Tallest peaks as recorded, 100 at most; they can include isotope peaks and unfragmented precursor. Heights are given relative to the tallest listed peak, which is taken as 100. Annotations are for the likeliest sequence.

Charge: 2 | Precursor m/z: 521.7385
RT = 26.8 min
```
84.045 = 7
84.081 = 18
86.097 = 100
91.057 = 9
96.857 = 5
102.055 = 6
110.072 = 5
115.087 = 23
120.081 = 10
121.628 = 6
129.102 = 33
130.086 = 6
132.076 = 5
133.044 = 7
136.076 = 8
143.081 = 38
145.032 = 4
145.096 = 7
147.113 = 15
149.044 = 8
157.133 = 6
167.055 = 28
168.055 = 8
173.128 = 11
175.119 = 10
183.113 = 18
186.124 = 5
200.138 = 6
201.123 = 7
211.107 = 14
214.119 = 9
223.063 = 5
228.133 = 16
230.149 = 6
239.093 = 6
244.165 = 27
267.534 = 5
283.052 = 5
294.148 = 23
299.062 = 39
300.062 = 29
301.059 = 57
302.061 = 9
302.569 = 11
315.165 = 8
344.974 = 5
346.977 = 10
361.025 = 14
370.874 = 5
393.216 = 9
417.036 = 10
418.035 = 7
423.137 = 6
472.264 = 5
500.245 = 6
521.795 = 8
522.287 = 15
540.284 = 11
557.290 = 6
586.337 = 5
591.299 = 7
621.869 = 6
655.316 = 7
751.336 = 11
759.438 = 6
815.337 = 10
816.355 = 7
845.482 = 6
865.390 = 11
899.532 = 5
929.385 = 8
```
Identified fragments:
  147.113 y1
  294.148 y2
  393.216 y3
  540.284 y4
  655.316 y5
  815.337 y6
  929.385 y7
  228.133 b2
  129.102 y1-H2O
  130.086 y1-NH3
  230.149 y2-CH4SO
  865.390 y7-CH4SO
  211.107 b2-NH3
  200.138 a2
  84.081 immonium K-NH3
  86.097 immonium L/I
  120.081 immonium F
  133.044 immonium C(cam)
Ranked matches:
  LNC[Carbamidomethyl]DFVM[Oxidation]K	almost certain, 99%
Modified residues: carbamidomethylation on C3 and oxidation on M7; Chemical formula: C44H71N11O14S2; Monoisotopic mass: 1041.4623 Da; Error: +0.1 ppm; Share of listed intensity explained: 35%; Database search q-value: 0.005; Source protein: Aspergillus nuclease S(1) (ASPBRDRAFT_167619, A0A1L9V2S2); Precursor neutral mass: 1041.462 Da; Termini: one end was not made by the enzyme; Order not fixed by the main ion series: none

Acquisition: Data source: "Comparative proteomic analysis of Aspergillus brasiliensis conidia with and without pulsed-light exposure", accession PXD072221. This one is from Aspergillus brasiliensis CBS 101740. Sample details: strain: CBS 101740; material: conidia; treatment: pulsed light; dose: 1.24 J/cm2. Cleavage enzyme: trypsin. The instrument used was Q Exactive HF.